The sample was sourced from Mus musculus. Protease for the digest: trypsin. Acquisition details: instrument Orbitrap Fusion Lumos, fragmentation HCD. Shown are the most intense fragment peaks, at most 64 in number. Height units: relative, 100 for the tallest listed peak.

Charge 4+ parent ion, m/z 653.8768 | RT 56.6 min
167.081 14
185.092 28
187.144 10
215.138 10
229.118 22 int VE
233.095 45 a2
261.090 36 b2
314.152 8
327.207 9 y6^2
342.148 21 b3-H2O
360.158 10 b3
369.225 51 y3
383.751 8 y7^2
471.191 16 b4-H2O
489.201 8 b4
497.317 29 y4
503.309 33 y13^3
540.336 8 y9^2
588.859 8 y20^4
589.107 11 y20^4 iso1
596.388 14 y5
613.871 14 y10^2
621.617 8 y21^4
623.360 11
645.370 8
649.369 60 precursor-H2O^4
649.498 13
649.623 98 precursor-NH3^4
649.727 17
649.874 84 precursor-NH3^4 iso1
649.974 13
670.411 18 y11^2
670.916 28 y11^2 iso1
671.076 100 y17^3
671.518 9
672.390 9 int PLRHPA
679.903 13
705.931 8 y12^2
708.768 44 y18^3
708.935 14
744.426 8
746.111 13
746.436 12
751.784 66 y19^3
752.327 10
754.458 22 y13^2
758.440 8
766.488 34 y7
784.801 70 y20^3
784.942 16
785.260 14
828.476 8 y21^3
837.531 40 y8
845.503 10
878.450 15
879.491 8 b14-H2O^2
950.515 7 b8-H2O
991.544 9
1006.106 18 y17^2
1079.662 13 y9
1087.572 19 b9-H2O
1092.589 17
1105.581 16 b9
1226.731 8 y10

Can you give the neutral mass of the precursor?
2611.478 Da, found by subtracting 1.00728 from the m/z and multiplying the difference by 4.

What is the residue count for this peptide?
A total of 22 residues.

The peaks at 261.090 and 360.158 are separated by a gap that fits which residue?
They sit 99.068 apart, and that matches valine (V) (residue mass 99.068).

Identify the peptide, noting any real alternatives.
EMVELPLRHPALFK(gg)AIGVKPPR
ID confidence: 99%